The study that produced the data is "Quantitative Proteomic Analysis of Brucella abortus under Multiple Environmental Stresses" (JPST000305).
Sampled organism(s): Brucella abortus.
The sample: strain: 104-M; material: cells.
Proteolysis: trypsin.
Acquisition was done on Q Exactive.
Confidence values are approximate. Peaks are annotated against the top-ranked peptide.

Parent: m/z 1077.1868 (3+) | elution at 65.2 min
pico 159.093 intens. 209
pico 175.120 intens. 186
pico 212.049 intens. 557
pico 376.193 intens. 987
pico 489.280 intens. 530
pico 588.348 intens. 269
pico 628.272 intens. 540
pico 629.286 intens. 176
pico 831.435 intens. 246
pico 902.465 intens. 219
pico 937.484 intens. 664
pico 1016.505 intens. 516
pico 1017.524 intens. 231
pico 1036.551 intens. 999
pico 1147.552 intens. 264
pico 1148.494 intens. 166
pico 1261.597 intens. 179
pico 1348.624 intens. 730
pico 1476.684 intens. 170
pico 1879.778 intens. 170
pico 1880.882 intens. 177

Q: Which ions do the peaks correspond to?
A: 175.12 [y1], 376.19 [y3], 489.28 [y4], 588.35 [y5], 831.44 [y7], 902.47 [y8], 1016.51 [y9], 1147.55 [y10], 1261.60 [y11], 1348.62 [y12], 1476.68 [y13], 628.27 [b5], 937.48 [b8], 1036.55 [b9], 159.09 [imm. W]

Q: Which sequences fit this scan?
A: LDDHFPLVVWQTGSGTQSNMNANEVISNR, 99%

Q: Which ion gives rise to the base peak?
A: Identity of m/z 1036.551: b9 - the first 9 residues (LDDHFPLVV), charge 1+.

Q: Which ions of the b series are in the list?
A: b5, b8 and b9.